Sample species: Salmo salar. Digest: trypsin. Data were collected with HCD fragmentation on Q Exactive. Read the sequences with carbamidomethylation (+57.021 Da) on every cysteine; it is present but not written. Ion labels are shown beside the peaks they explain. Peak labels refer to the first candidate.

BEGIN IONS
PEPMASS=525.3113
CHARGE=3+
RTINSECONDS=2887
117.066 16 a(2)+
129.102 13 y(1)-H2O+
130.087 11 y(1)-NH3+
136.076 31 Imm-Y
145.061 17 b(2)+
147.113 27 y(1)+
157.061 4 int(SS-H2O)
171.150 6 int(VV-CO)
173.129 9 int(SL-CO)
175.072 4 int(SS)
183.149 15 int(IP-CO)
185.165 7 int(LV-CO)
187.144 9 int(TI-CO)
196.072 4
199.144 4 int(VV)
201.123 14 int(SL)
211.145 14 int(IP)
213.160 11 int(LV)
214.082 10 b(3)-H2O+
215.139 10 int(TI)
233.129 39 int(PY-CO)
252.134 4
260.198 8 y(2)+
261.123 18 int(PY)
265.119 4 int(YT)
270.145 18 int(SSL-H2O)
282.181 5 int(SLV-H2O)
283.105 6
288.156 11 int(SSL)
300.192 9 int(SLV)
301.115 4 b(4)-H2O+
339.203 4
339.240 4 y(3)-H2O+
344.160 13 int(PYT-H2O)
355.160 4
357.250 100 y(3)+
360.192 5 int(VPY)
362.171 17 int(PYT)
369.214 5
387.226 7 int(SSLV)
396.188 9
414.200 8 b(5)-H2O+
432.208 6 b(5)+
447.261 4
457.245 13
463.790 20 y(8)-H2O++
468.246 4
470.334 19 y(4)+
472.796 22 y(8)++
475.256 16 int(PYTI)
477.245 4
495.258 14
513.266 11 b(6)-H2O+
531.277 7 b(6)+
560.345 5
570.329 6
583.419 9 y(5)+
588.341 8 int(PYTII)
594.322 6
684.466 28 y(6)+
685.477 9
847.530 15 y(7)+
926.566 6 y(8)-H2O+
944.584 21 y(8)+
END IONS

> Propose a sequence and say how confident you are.
GSSSLVVPYTIIPLK (0.99)

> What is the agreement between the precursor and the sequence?
Taking 525.3115 as the calculated m/z, the error equals -0.4 ppm.

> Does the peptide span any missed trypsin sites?
Missed sites: 0.

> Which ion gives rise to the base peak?
The signal at m/z 357.250 corresponds to y(3)+, namely the last 3 residues (PLK), charge 1+.